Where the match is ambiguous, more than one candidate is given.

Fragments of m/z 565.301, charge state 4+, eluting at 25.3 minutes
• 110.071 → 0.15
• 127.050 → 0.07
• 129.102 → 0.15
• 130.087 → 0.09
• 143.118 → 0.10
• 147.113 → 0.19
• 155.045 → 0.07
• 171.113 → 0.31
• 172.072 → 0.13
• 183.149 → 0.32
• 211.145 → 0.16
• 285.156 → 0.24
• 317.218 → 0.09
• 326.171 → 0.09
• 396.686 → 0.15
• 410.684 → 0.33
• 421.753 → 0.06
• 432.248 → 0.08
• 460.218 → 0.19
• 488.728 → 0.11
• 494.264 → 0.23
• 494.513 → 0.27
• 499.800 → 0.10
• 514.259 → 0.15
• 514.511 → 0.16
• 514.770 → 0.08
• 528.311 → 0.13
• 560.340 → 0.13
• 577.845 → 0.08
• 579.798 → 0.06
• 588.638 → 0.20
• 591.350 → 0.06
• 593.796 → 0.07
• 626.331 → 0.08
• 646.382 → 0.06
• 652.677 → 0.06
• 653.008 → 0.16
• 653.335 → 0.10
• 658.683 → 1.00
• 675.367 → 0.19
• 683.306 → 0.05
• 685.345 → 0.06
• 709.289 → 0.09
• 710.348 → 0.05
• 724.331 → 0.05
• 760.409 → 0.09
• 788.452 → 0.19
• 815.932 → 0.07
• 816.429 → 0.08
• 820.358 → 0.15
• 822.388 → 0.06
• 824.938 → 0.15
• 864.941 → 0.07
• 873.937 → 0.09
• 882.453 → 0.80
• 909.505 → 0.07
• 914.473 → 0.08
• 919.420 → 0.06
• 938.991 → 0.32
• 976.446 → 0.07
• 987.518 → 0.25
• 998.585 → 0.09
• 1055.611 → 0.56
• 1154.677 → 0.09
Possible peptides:
1. IGNPLDENNHVGPIIDKDAVK (confidence 99%)
Theoretical neutral mass: 2257.1703 Da; Intensity explained: 72%; Protein: aldehyde dehydrogenase (NAD(+)) (Celly_1128, F0RFK8); Protein's organism: Cellulophaga lytica; Residues whose order the peaks leave open: I1-G2, N8-H10, P13-I14, A19-V20
Interpreted peaks: 147.11 y1 | 317.22 y3 | 432.25 y4 | 560.34 y5 | 675.37 y6 | 788.45 y7 | 998.59 y9 | 499.80 y9++ | 1055.61 y10 | 528.31 y10++ | 1154.68 y11 | 577.85 y11++ | 760.41 y14++ | 824.94 y15++ | 882.45 y16++ | 588.64 y16+++ | 938.99 y17++ | 626.33 y17+++ | 987.52 y18++ | 658.68 y18+++ | 494.26 y18++++ | 171.11 b2 | 285.16 b3 | 129.10 y1-H2O | 130.09 y1-NH3 | 815.93 y15-H2O++ | 816.43 y15-NH3++ | 873.94 y16-NH3++ | 143.12 a2 | 172.07 int GN | 183.15 int PL-CO | 211.15 int PL | 326.17 int PLD | 110.07 Imm-H | 494.51 y18++++ 13C

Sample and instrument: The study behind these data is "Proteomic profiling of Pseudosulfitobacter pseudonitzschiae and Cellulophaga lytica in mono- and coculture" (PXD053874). Species listed for the study: Cellulophaga lytica and Pseudosulfitobacter pseudonitzschiae. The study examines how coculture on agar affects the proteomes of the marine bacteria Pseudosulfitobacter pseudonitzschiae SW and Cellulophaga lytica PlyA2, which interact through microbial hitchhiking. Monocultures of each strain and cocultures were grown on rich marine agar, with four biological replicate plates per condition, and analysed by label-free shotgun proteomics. Recorded for this sample: material: cells from agar colonies; medium: RMAR agar (1.2% agar). Protein digestion was performed with trypsin. MS2 spectra: HCD, acquired on Orbitrap Exploris 480.